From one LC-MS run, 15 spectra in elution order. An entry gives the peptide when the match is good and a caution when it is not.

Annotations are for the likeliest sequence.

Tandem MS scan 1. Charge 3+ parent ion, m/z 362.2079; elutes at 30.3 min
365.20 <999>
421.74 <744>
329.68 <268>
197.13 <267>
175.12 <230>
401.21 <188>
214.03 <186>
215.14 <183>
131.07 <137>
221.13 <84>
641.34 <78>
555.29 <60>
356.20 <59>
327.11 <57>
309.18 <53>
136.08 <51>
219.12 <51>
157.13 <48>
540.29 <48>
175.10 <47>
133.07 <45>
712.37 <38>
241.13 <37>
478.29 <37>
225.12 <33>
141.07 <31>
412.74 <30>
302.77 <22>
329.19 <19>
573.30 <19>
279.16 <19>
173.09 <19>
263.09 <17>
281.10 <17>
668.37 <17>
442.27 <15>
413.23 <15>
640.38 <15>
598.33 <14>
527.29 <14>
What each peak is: internal-AT at 173.09 | y1 at 175.12 | a2 at 215.14 | b2-H2O at 225.12 | y4++ at 279.16 | internal-ATR at 329.19 | y5++ at 329.68 | y6++ at 365.20 | y3 at 401.21 | y7-H2O++ at 412.74 | y7-NH3++ at 413.23 | y7++ at 421.74 | internal-LATR at 442.27 | y8++ at 478.29 | y4-NH3 at 540.29 | y5-NH3 at 641.34 | y6-NH3 at 712.37
Candidate sequences:
  ELLATRPER - 99%
Error: -1.6 ppm
Matched intensity: 69%
Precursor neutral mass: 1083.602 Da

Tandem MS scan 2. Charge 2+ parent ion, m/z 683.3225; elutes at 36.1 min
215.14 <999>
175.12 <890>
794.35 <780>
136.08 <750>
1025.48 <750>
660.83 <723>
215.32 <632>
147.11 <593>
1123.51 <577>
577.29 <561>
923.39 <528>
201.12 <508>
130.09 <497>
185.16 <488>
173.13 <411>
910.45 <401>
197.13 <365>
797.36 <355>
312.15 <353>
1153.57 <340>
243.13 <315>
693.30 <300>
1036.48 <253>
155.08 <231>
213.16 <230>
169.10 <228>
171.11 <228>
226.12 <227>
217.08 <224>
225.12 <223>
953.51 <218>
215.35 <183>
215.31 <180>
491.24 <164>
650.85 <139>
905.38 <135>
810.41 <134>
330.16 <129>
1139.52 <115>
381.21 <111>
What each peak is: y1-NH3 at 130.09 | y1 at 147.11 | a2 at 215.14 | b2-H2O at 225.12 | b2 at 243.13 | b3-H2O at 312.15 | b3 at 330.16 | y4 at 491.24 | y6 at 693.30 | y7 at 794.35 | y8-H2O at 905.38 | y8 at 923.39 | y9 at 1036.48 | y10 at 1123.51
Candidate sequences:
  ELSLETSDSQEK - 98%
Error: -0.2 ppm
Matched intensity: 38%
Precursor neutral mass: 1364.630 Da

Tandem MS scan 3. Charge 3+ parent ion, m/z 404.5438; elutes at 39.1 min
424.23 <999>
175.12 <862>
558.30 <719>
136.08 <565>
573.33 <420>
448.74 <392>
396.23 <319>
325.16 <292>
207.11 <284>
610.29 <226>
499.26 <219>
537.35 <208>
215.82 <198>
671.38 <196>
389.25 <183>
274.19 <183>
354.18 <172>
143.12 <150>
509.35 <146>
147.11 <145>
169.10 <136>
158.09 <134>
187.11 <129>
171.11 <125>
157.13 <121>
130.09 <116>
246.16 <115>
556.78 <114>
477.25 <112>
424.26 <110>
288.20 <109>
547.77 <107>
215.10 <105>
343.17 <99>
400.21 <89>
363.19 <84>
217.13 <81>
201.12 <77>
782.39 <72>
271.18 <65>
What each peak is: imm. Y at 136.08 | y1-NH3 at 158.09 | y1 at 175.12 | a2 at 187.11 | b2 at 215.10 | y6++ at 400.21 | y7++ at 448.74 | y8++ at 499.26 | y9-H2O++ at 547.77 | y9++ at 556.78 | y6-NH3 at 782.39
Candidate sequences:
  VDTPFYTGRR - 95%
Error: +0.1 ppm
Matched intensity: 31%
Precursor neutral mass: 1210.610 Da

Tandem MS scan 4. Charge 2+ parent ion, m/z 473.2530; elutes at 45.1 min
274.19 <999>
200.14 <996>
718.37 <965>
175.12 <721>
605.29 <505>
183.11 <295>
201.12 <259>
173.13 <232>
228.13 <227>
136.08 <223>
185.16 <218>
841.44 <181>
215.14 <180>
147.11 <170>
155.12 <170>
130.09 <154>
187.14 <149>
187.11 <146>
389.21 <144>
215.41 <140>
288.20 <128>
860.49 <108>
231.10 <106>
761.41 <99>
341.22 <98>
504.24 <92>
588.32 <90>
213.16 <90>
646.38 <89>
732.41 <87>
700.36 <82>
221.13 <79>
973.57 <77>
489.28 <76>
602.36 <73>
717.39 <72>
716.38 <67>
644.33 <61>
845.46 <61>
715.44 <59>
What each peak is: y1 at 175.12 | internal-LT-CO at 187.14 | a2 at 200.14 | internal-LT at 215.14 | b2 at 228.13 | y2 at 274.19 | b3 at 341.22 | y3 at 389.21 | y4 at 504.24 | y5 at 605.29 | y6-H2O at 700.36 | y6 at 718.37
Candidate sequences:
  NLLTDDVR - 98%
Error: -1.3 ppm
Matched intensity: 59%
Precursor neutral mass: 944.491 Da

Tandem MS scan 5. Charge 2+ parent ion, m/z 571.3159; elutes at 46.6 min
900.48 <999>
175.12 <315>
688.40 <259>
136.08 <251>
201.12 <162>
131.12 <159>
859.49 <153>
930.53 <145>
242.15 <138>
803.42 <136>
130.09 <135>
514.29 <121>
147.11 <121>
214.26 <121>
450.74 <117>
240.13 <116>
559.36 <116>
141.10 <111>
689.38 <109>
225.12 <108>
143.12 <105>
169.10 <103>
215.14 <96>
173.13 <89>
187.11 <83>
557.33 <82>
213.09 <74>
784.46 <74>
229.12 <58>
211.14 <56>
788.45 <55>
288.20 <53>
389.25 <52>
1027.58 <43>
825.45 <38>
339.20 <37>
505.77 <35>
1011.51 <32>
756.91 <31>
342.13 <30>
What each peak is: y1 at 175.12 | internal-PD at 213.09 | internal-IT at 215.14 | b2-NH3 at 225.12 | b2 at 242.15 | y2 at 288.20 | b3 at 339.20 | internal-PDE at 342.13 | y3 at 389.25 | y8++ at 450.74 | y9-H2O++ at 505.77 | y5 at 559.36 | y6 at 688.40 | y7 at 803.42 | y8 at 900.48 | y9-NH3 at 1011.51
Candidate sequences:
  IQPDEGITLR - 98%
Error: +2.9 ppm
Matched intensity: 51%
Precursor neutral mass: 1140.617 Da

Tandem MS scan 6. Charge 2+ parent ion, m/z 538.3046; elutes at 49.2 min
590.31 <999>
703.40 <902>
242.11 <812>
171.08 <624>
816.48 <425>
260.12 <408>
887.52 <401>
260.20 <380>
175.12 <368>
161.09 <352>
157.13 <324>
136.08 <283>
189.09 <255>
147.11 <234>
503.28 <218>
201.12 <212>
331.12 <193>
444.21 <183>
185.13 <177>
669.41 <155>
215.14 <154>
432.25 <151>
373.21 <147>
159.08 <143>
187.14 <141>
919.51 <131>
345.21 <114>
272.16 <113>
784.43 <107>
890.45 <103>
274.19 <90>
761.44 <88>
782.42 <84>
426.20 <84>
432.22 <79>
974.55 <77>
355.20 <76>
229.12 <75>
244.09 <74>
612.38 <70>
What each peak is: y1 at 147.11 | b2 at 159.08 | internal-ST-CO at 161.09 | internal-ST-H2O at 171.08 | internal-TL-CO at 187.14 | internal-ST at 189.09 | internal-LS at 201.12 | internal-TL at 215.14 | b3-H2O at 242.11 | internal-DAG at 244.09 | b3 at 260.12 | y2 at 260.20 | internal-SDAG at 331.12 | a4 at 345.21 | b4-H2O at 355.20 | b4 at 373.21 | y5 at 503.28 | y6 at 590.31 | y7 at 703.40 | y8 at 816.48
Candidate sequences:
  ASTLLSDAGLK - 98%
Error: +2.4 ppm
Matched intensity: 69%
Precursor neutral mass: 1074.595 Da

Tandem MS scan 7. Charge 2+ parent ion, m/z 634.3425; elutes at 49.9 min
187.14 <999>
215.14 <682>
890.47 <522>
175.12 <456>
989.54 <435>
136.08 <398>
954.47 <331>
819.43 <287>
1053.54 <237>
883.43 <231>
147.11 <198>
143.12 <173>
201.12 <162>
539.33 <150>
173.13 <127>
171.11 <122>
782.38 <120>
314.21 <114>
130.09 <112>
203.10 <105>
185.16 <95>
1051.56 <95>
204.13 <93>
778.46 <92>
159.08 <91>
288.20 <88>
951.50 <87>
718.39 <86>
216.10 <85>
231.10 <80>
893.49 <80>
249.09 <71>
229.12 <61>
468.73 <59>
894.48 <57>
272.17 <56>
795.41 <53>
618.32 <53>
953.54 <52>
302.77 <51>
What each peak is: imm. Y at 136.08 | internal-VA-CO at 143.12 | internal-VA at 171.11 | y1 at 175.12 | a2 at 187.14 | b2 at 215.14 | internal-TM[Oxidation] at 249.09 | y2 at 288.20 | b3 at 314.21 | y8-H2O++ at 468.73 | y5-NH3 at 618.32 | y6-CH4SO at 718.39 | y6 at 782.38 | y7-CH4SO at 819.43 | y7 at 883.43 | y8-CH4SO at 890.47 | y8 at 954.47 | y9-CH4SO at 989.54 | y9 at 1053.54
Candidate sequences:
  TLVATM[Oxidation]PSYLR - 85%
  something unlisted - 15%
Error: +4.9 ppm
Matched intensity: 73%
Precursor neutral mass: 1266.670 Da

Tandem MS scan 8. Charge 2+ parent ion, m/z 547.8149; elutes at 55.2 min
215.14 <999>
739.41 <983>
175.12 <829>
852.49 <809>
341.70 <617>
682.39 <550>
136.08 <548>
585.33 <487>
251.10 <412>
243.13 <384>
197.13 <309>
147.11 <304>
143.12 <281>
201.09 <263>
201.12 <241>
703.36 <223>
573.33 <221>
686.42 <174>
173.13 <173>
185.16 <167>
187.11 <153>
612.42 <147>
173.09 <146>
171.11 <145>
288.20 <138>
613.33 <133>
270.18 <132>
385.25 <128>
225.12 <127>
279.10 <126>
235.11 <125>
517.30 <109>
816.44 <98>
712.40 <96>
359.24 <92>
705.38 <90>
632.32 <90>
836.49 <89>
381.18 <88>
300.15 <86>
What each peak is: internal-LG-CO at 143.12 | internal-LG at 171.11 | y1 at 175.12 | a2 at 215.14 | b2-H2O at 225.12 | b2 at 243.13 | y6++ at 341.70 | y3 at 359.24 | internal-GPPE at 381.18 | y5 at 585.33 | y6 at 682.39 | y7 at 739.41 | y8 at 852.49
Candidate sequences:
  EILGPPEIAR - 98%
Error: +1.9 ppm
Matched intensity: 56%
Precursor neutral mass: 1093.615 Da

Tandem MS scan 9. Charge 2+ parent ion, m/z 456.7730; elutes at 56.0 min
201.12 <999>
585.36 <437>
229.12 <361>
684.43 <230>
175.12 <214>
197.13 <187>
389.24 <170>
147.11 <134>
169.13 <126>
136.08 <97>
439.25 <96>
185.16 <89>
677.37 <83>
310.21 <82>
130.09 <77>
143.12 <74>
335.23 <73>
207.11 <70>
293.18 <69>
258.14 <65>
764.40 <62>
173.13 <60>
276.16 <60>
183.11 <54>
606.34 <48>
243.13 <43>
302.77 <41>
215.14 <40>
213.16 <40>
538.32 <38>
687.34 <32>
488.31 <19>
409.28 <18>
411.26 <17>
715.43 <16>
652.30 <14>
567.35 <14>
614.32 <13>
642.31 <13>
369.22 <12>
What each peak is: y1-NH3 at 130.09 | y1 at 147.11 | internal-VP-CO at 169.13 | internal-IV-CO at 185.16 | internal-VP at 197.13 | a2 at 201.12 | internal-IV at 213.16 | internal-LE-CO at 215.14 | b2 at 229.12 | internal-LE at 243.13 | y2-H2O at 258.14 | y2 at 276.16 | y5++ at 293.18 | internal-IVP at 310.21 | y3 at 389.24 | internal-IVPV at 409.28 | internal-PVLE at 439.25 | y4 at 488.31 | y5-H2O at 567.35 | y5 at 585.36 | y6 at 684.43
Candidate sequences:
  DIVPVLEK - 95%
Error: -1.5 ppm
Matched intensity: 76%
Precursor neutral mass: 911.531 Da

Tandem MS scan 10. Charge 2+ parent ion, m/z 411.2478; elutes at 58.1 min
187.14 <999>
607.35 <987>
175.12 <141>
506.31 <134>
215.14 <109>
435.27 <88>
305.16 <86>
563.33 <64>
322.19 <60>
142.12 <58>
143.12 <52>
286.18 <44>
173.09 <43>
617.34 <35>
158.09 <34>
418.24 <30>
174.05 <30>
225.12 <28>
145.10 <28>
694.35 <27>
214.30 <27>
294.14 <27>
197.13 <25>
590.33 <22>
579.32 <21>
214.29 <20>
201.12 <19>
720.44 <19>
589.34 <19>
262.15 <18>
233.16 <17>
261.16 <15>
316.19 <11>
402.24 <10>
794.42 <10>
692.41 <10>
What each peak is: y1-NH3 at 158.09 | y1 at 175.12 | a2 at 187.14 | b2-H2O at 197.13 | b2 at 215.14 | b3 at 316.19 | precursor-H2O++ at 402.24 | y4 at 506.31 | y5-H2O at 589.34 | y5-NH3 at 590.33 | y5 at 607.35 | y6 at 720.44
Candidate sequences:
  TLTFALR - 65%
  TLTAFLR - 5%
  something unlisted - 30%
Two adjacent residues could be the other way round.
Precursor neutral mass: 820.481 Da

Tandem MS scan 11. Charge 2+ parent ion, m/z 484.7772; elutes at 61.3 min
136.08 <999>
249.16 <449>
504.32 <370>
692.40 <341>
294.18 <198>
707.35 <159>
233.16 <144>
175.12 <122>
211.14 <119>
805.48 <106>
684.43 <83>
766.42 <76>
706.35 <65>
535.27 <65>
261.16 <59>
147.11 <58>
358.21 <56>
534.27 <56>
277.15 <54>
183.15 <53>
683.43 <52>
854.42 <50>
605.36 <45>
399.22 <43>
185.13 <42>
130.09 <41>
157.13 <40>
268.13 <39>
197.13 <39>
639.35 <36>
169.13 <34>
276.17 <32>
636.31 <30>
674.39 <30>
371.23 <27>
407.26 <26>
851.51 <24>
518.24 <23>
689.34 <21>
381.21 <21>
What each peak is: y1-NH3 at 130.09 | imm. Y at 136.08 | y1 at 147.11 | internal-PL-CO at 183.15 | internal-PL at 211.14 | internal-LF-CO at 233.16 | a2 at 249.16 | internal-LF at 261.16 | y2-H2O at 276.17 | b2 at 277.15 | y2 at 294.18 | internal-PLF at 358.21 | internal-LSTP at 399.22 | y3 at 407.26 | y4 at 504.32 | y5 at 605.36 | y6-H2O at 674.39 | y6 at 692.40 | y7 at 805.48
Candidate sequences:
  YLSTPLFK - 99%
Error: +2.0 ppm
Matched intensity: 74%
Precursor neutral mass: 967.540 Da

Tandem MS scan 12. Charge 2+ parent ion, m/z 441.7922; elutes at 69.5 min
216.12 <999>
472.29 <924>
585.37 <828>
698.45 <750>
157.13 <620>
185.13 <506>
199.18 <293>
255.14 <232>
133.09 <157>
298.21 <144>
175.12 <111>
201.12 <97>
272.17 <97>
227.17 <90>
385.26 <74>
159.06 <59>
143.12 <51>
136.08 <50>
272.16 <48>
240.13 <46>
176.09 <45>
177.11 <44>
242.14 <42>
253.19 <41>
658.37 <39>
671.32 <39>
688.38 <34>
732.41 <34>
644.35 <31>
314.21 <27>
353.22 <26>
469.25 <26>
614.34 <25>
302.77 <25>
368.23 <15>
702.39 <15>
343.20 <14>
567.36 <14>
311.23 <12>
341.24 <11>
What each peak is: a2 at 157.13 | y1 at 175.12 | b2 at 185.13 | internal-LL-CO at 199.18 | internal-IS at 201.12 | internal-LL at 227.17 | y2-NH3 at 255.14 | y2 at 272.17 | b3 at 298.21 | internal-LIS at 314.21 | y3-NH3 at 368.23 | y3 at 385.26 | y4 at 472.29 | y5-H2O at 567.36 | y5 at 585.37 | y6 at 698.45
Candidate sequences:
  ALLISLPR - 98%
Error: +0.0 ppm
Matched intensity: 72%
Precursor neutral mass: 881.570 Da

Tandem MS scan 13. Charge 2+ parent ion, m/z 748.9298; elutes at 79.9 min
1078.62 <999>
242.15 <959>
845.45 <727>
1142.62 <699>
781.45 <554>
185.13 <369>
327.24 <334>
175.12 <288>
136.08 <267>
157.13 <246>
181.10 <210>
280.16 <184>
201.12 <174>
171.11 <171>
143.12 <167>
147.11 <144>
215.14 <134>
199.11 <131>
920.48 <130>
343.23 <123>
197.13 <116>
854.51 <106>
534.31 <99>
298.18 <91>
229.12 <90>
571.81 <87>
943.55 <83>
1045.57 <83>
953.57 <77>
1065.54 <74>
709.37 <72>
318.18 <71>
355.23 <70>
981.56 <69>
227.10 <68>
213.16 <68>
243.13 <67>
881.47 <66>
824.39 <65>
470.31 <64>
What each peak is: internal-GL-CO at 143.12 | a2 at 157.13 | internal-GL at 171.11 | y1 at 175.12 | internal-PT-H2O at 181.10 | b2 at 185.13 | internal-VP at 197.13 | internal-PT at 199.11 | internal-TV at 201.12 | internal-LV at 213.16 | internal-DL at 229.12 | b3 at 242.15 | internal-PTV-H2O at 280.16 | internal-PTV at 298.18 | a4 at 327.24 | b4 at 355.23 | y4-CH4SO at 470.31 | y4 at 534.31 | y10++ at 571.81 | y7-CH4SO at 781.45 | y7 at 845.45 | y9 at 1045.57 | y10-CH4SO at 1078.62 | y10 at 1142.62
Candidate sequences:
  LAGLPTVPVDLVM[Oxidation]R - 98%
Error: +1.2 ppm
Matched intensity: 81%
Precursor neutral mass: 1495.845 Da

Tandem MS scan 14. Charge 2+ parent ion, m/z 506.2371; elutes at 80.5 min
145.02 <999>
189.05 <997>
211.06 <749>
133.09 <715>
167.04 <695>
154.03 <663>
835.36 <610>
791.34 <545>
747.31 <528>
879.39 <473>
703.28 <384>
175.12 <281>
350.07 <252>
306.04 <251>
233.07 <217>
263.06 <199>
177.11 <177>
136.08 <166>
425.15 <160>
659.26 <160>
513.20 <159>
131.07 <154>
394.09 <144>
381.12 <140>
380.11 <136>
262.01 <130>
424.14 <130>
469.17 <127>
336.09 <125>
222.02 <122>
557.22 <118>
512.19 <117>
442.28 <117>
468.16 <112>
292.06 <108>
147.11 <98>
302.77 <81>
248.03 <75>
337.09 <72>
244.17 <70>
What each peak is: none made
Candidate sequences: no confident match
Precursor neutral mass: 1010.460 Da

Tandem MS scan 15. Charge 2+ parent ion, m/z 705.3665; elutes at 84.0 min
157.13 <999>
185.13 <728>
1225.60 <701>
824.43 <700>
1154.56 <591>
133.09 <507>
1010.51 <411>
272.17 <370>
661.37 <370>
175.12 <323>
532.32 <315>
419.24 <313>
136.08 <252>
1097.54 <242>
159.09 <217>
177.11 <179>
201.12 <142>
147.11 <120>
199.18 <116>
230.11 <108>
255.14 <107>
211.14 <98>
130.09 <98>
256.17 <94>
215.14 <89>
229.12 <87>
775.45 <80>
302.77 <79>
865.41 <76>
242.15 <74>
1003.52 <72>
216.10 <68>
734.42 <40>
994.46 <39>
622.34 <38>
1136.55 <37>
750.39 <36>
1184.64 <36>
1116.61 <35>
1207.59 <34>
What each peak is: imm. Y at 136.08 | a2 at 157.13 | imm. W at 159.09 | y1 at 175.12 | b2 at 185.13 | internal-LS at 201.12 | internal-SGA at 216.10 | y2-NH3 at 255.14 | y2 at 272.17 | y3 at 419.24 | y4 at 532.32 | y5 at 661.37 | y6 at 824.43 | y7 at 1010.51 | y10-H2O at 1207.59 | y10 at 1225.60
Candidate sequences:
  ALSGAWYEIFPR - 99%
Error: +3.2 ppm
Matched intensity: 67%
Precursor neutral mass: 1408.718 Da

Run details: Conditions of this sample: organism: Homo sapiens (ancient); material: dental calculus; extract: demineralized, SP3 protein extraction. Peptides were produced with trypsin as the protease. MS instrument: Q Exactive.